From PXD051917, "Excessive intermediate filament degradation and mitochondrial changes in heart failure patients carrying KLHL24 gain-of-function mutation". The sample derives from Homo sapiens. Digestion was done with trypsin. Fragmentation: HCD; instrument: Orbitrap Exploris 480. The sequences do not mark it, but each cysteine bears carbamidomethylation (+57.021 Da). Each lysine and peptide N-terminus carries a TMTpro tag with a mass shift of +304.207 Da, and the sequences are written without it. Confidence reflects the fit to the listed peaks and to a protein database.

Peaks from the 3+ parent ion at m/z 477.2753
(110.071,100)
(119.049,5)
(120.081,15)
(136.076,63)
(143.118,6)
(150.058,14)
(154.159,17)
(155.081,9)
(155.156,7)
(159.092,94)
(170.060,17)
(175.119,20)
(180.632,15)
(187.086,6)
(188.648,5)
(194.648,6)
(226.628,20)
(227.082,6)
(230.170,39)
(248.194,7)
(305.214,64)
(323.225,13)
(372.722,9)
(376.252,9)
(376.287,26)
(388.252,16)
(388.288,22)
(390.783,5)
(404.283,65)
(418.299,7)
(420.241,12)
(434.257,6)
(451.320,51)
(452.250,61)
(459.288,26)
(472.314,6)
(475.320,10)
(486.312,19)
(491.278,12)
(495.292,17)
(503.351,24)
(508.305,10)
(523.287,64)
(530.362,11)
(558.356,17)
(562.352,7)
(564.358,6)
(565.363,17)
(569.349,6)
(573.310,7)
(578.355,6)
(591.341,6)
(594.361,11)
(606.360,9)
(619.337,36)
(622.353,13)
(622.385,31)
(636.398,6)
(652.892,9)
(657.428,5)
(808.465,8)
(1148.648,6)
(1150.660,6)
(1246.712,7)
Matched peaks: 451.320 = y1 +K, 565.363 = y2 +N, 622.385 = y3 +G, 808.465 = y4 +W, 452.250 = b1 +M(+15.99), 523.287 = b2 +A, 622.353 = b3 +V, 459.288 = b2-CH4SO, 558.356 = b3-CH4SO, 495.292 = a2, 594.361 = a3, 159.092 = immonium W, 305.214 = cleaved tag
Top candidate: M(+15.99)AVWGNK (prob. 99%)
Modifications: oxidation on M1 | Molecular formula: C52[13C]14H106N12[15N]4O16S | Calculated mass: 1428.8045 Da | Error: -0.3 ppm | Share of listed intensity explained: 38% | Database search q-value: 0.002 | Neutral mass: 1428.804 Da | Residues whose order the peaks leave open: none